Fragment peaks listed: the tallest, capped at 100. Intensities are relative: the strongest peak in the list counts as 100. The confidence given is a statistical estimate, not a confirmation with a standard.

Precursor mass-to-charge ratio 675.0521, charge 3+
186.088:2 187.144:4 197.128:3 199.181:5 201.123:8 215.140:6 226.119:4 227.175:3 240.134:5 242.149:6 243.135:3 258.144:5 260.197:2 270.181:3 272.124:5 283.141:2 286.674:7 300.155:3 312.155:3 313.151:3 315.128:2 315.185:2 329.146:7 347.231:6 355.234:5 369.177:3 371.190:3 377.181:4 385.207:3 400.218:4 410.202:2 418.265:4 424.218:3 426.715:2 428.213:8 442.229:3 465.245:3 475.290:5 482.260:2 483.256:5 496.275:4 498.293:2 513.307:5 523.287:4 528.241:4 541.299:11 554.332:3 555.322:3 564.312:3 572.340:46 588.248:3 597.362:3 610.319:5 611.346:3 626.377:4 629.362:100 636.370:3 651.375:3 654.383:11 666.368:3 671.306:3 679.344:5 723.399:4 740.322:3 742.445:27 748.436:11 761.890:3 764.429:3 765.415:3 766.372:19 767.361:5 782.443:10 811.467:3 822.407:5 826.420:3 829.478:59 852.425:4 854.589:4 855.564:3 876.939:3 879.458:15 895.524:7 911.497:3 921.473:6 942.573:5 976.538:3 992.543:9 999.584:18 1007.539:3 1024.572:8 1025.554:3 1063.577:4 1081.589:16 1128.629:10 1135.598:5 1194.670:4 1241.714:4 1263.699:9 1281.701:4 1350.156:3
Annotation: 260.197 [y2] | 347.231 [y3] | 418.265 [y4] | 475.290 [y5] | 572.340 [y6] | 286.674 [y6²⁺] | 629.362 [y7] | 315.185 [y7²⁺] | 742.445 [y8] | 829.478 [y9] | 942.573 [y10] | 999.584 [y11] | 1128.629 [y12] | 1241.714 [y13] | 329.146 [b4] | 428.213 [b5] | 541.299 [b6] | 654.383 [b7] | 782.443 [b8] | 895.524 [b9] | 1024.572 [b10] | 1081.589 [b11] | 1194.670 [b12] | 1281.701 [b13] | 201.123 [y4-NH3²⁺] | 554.332 [y6-H2O] | 611.346 [y7-H2O] | 811.467 [y9-H2O] | 410.202 [b5-H2O] | 523.287 [b6-H2O] | 636.370 [b7-H2O] | 764.429 [b8-H2O] | 765.415 [b8-NH3] | 1007.539 [b10-NH3] | 1063.577 [b11-H2O] | 1263.699 [b13-H2O] | 400.218 [a5] | 513.307 [a6] | 199.181 [int(LL-CO)] | 215.140 [int(LE-CO)] | 226.119 [int(PGA)] | 227.175 [int(LL)] | 240.134 [int(GIS-H2O)] | 242.149 [int(LQ)] | 243.135 [int(LE)] | 258.144 [int(GIS)] | 272.124 [int(VGD)] | 283.141 [int(GPGA)] | 300.155 [int(LEG)] | 313.151 [int(PGAS)] | 355.234 [int(LLQ)] | 371.190 [int(QLE)] | 385.207 [int(GDVL)]
Rank 1: GVGDVLLQLEGISLGPGASLK
Chance of being right: 0.99
PTMs: none | Monoisotopic mass: 2022.1361 Da | Intensity explained: 71% | Cleavages seen: 16 of 20 | Taxon: Homo sapiens | Observed mass: 2022.134 Da | Stretches of unproven order: G1-D4, L20-K21
Probable co-eluting peptide: ANEAMAIDTLLISDELFR/3 at m/z 674.68, with 186.088 [b2] | 315.128 [b3] | 564.312 [y4] | 588.248 [b6] | 679.344 [y5] | 766.372 [y6] | 879.458 [y7] | 992.543 [y8]

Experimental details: The biological source of the sample is Homo sapiens. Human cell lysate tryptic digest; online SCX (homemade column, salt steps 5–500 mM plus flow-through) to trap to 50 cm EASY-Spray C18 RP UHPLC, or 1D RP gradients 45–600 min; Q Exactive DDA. The sample: run type: fraction series; material: cell lysate tryptic digest; method: 2D SCX-RP UHPLC-MS/MS, long gradients; fraction: SCX 20 mM salt step. Proteins were subjected to digestion with trypsin. The method of fragmentation was HCD.